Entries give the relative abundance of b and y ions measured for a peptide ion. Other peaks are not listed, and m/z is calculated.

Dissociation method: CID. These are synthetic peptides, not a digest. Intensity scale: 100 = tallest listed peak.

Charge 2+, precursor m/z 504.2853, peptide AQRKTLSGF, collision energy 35
166.086 48 y1
200.103 9 b2
223.108 26 y2
293.177 2 b5++
310.140 33 y3
326.687 4 y6++
349.719 24 b6++
356.204 33 b3
393.235 63 b7++
404.737 28 y7++
421.746 87 b8++
423.224 20 y4
468.767 20 y8++
484.299 50 b4
524.271 7 y5
585.347 26 b5
652.366 20 y6
698.431 100 b6
785.463 13 b7
808.468 15 y7
842.484 11 b8

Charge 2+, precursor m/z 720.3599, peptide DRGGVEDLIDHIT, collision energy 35
370.208 2 y3
485.235 4 y4
535.759 1 b10++
598.320 2 y5
604.289 100 b11++
614.289 4 b6
660.831 60 b12++
662.846 10 y12++
711.404 18 y6
729.316 8 b7
826.430 2 y7
842.400 5 b8
955.473 15 y8
1070.511 24 b10
1207.570 7 b11

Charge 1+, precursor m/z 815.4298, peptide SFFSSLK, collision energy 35
235.108 10 b2
260.197 12 y2
347.229 49 y3
382.176 47 b3
434.261 67 y4
469.208 22 b4
556.240 26 b5
581.329 100 y5
669.324 27 b6
728.398 8 y6